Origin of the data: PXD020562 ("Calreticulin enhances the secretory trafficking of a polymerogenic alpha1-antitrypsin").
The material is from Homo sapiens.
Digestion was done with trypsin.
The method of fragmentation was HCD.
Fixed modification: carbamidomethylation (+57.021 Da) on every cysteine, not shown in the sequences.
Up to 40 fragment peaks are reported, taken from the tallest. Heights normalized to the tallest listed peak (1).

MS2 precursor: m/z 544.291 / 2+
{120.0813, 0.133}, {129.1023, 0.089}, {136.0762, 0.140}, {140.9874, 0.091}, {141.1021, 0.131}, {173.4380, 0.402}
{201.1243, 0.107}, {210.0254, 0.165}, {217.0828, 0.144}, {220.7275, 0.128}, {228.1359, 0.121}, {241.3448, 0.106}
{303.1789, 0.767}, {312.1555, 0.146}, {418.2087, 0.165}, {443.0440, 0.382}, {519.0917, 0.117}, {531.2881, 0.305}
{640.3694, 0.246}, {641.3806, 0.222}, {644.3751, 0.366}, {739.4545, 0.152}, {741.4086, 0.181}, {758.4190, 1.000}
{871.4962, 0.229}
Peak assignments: 758.42 (y6) | 303.18 (y2) | 644.38 (y5) | 531.29 (y4) | 871.50 (y7) | 418.21 (y3) | 312.16 (b3-H2O) | 217.08 (b2) | 228.14 (internal IN)
Peptide call: DTINLLDQR, probability 99%
Chemical formula: C45H78N14O17
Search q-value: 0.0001
Protein's organism: Homo sapiens
Residues whose order the peaks leave open: D1-T2, Q8-R9